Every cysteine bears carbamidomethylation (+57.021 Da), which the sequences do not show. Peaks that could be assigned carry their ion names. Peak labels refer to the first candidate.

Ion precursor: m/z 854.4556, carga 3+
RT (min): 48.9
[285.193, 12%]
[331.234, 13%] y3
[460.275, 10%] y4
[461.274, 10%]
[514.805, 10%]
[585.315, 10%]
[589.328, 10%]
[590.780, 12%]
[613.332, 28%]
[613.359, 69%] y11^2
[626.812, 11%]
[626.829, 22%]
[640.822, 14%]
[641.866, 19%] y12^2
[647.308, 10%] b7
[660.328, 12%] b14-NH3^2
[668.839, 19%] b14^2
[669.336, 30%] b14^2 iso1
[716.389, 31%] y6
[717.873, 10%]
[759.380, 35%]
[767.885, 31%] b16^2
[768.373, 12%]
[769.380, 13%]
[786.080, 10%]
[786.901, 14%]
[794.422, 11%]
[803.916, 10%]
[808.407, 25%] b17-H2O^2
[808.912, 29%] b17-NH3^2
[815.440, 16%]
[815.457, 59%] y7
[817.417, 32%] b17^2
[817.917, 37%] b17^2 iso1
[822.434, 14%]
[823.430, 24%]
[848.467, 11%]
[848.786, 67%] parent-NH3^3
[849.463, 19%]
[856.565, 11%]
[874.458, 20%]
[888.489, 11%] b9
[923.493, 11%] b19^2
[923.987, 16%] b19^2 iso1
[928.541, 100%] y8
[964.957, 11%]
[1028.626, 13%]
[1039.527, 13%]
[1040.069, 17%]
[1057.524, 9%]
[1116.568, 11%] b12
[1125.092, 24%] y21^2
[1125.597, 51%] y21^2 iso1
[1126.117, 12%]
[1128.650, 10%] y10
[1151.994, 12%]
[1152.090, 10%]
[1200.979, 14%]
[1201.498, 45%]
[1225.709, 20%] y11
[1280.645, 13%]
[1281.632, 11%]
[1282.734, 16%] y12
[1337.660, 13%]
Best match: VGGVGNYKLGGNYGPTVLVQQEALK 99%
Mods: none
Molecular formula: C115H185N31O35
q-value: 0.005
Observed mass: 2560.345 Da
Specificity: one end was not made by the enzyme
Order not shown by the fragments: V1-V4, G5-Y7, K8-L9, G10-N12, A23-K25

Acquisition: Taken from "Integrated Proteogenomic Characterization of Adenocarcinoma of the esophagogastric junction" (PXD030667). The sample comes from Homo sapiens. Peptides were generated by digestion with trypsin. MS instrument: autoflex.